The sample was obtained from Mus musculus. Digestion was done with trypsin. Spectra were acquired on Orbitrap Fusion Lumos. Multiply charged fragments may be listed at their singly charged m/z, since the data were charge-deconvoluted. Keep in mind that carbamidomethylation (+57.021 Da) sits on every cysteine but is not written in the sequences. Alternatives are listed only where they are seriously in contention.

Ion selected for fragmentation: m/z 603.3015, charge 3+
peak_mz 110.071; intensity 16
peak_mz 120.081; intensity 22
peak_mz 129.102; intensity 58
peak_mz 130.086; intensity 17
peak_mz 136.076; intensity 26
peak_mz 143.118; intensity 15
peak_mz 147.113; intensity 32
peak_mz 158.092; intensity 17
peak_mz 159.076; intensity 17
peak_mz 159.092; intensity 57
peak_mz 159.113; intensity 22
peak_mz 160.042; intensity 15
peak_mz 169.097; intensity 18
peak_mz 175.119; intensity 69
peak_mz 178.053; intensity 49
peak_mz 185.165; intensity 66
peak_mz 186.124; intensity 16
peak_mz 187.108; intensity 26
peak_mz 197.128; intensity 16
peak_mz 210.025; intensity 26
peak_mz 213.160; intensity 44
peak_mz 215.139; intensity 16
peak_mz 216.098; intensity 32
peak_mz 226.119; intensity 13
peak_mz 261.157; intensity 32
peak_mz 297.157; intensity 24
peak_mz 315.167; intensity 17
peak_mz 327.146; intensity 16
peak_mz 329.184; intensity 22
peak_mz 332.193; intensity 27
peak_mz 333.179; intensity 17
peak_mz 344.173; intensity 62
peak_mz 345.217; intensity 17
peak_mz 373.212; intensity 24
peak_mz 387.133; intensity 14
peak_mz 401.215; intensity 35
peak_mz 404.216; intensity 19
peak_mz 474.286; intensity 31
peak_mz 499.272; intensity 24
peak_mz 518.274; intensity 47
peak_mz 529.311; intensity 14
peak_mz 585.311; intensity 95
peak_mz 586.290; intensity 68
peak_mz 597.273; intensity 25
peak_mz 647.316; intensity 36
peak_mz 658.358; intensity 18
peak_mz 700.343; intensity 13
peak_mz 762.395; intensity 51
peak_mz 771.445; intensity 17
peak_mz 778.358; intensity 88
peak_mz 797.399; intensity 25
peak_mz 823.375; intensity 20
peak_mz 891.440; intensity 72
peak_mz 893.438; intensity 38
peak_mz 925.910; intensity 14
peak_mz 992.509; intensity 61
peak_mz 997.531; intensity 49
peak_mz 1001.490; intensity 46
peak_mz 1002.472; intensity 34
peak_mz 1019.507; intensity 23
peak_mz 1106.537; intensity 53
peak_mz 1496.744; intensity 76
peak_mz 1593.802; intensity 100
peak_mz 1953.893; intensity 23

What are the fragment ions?
y1+ +R = 175.12, y3+ +PE = 401.22, y4+ +K = 529.31, y5+ +E = 658.36, y6+ +L = 771.45, y8+ +PE = 997.53, y8++ = 499.27, y11++ +CEL = 700.34, y12+ +P = 1496.74, y13+ +P = 1593.80, y13++ = 797.40, y1-NH3+ = 158.09, a2+ = 187.11, int. PCE = 387.13, int. PPCEL = 597.27

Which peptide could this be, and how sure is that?
VDPPCELPELEKPER, 99%